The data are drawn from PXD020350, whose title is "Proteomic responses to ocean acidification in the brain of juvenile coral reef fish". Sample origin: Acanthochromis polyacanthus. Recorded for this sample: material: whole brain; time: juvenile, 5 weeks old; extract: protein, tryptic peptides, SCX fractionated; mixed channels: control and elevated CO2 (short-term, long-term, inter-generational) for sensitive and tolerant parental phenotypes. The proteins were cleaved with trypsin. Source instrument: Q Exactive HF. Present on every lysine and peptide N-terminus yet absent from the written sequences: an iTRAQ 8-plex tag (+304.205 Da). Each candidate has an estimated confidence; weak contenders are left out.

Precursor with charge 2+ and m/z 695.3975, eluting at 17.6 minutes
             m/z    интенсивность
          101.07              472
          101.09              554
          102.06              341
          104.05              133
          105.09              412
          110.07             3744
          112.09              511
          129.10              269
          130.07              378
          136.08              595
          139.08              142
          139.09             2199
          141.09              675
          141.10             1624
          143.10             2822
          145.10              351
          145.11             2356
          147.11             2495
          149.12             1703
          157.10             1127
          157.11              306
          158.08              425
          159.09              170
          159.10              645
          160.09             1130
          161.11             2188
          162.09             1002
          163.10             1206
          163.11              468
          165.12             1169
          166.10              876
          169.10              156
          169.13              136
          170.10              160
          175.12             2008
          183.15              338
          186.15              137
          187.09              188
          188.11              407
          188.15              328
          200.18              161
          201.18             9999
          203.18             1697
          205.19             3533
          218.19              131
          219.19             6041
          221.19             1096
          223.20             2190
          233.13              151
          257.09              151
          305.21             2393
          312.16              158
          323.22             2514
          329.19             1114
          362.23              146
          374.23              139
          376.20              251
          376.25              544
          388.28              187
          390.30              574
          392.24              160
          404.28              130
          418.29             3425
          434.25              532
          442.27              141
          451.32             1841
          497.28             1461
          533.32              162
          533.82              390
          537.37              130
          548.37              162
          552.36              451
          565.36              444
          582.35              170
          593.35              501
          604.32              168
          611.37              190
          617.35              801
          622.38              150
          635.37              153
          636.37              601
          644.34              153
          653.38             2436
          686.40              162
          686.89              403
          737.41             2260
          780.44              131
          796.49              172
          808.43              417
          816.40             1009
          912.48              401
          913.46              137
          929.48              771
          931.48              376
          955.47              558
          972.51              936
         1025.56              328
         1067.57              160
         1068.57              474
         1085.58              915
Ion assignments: 418.29 (b1) | 653.38 (y6) | 305.21 (whole tag) | 737.41 (b4) | 175.12 (y1) | 329.19 (y3) | 972.51 (y9) | 390.30 (a1) | 955.47 (y9-NH3) | 112.09 (imm R-NH3) | 565.36 (b2) | 686.89 (p-NH3²⁺) | 157.11 (y1-H2O) | 376.20 (y7-NH3²⁺) | 582.35 (y5) | 686.40 (p-H2O²⁺) | 312.16 (y3-NH3) | 622.38 (b3) | 537.37 (a2)
Proposed peptides:
* IFGDAPRPGR [0.99]
PTMs: only the fixed ones
Calculated mass: 1388.7831 Da
Mass error: -1.9 ppm
Intensity explained: 20%
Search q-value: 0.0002
Taxon: Acanthochromis polyacanthus
Measured neutral mass: 1388.780 Da
Stretches of unproven order: P6-R7, P8-G9